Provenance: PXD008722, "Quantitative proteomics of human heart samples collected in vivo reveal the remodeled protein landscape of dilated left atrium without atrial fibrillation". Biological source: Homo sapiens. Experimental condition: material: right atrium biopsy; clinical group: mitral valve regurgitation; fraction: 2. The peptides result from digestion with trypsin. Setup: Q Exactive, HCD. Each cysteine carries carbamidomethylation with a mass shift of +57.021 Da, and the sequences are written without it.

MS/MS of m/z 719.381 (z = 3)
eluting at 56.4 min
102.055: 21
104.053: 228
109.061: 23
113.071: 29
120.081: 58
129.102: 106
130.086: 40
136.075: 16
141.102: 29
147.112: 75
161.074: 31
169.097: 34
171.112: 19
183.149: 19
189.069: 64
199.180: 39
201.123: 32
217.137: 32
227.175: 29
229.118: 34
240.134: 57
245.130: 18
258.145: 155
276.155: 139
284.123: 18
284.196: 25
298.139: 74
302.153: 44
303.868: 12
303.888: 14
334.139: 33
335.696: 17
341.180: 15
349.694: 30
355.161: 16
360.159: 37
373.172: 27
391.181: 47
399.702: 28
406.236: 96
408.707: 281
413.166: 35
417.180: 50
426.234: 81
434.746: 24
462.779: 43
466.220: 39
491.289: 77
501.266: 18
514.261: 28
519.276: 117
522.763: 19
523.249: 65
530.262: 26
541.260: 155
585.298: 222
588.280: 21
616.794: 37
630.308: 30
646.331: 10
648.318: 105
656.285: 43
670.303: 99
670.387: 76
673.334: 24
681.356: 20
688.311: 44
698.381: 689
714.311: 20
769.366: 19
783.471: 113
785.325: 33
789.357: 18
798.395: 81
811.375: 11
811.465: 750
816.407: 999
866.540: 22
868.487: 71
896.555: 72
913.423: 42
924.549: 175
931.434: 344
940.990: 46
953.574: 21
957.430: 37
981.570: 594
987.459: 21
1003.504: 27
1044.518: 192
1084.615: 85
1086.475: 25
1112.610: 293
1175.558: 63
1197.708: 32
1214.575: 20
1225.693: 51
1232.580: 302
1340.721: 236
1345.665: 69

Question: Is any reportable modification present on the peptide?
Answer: Modified: yes (deamidation on N1).

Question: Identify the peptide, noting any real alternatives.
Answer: N[Deamidated]RELAILLGMLDPAEKDEK
Assignment confidence: high, 98%

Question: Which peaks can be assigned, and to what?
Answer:
E immonium 102.055
M immonium 104.053
y(1)-H2O 129.102
y(1)-NH3 130.086
internal PA-CO 141.102
y(1) 147.112
internal GM-CO 161.074
internal PA 169.097
internal LG 171.112
internal GM 189.069
internal IL-CO 199.180
internal LD-CO 201.123
internal ML-CO 217.137
internal IL 227.175
internal LD 229.118
internal ML 245.130
y(2)-H2O 258.145
y(2) 276.155
internal DPA 284.123
internal LLG 284.196
internal PAE 298.139
internal LGM 302.153
b(6)-NH3^2 341.180
b(6)^2 349.694
internal MLD 360.159
y(3)-H2O 373.172
y(3) 391.181
y(7)-H2O^2 399.702
b(7)^2 406.236
y(7)^2 408.707
internal DPAE 413.166
internal GMLD 417.180
internal PAEK 426.234
b(8)^2 462.779
y(8)^2 466.220
b(9)^2 491.289
y(4)-H2O 501.266
b(4) 514.261
y(4) 519.276
y(9)^2 522.763
internal PAEKD 541.260
b(5) 585.298
y(10)^2 588.280
y(11)^2 616.794
y(5)-H2O 630.308
y(5) 648.318
internal PAEKDE 670.303
a(6) 670.387
y(12)^2 673.334
b(6)-NH3 681.356
b(6) 698.381
a(7) 783.471
y(7)-H2O 798.395
b(7) 811.465
y(7) 816.407
a(8) 896.555
y(8)-H2O 913.423
b(8) 924.549
y(8) 931.434
b(17)^2 940.990
a(9) 953.574
b(9) 981.570
y(9) 1044.518
a(10) 1084.615
b(10) 1112.610
y(10) 1175.558
y(11)-H2O 1214.575
b(11) 1225.693
y(11) 1232.580
b(12) 1340.721
y(12) 1345.665

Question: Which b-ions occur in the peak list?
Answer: b4, b5, b6, b7, b8, b9, b10, b11, b12 and b17.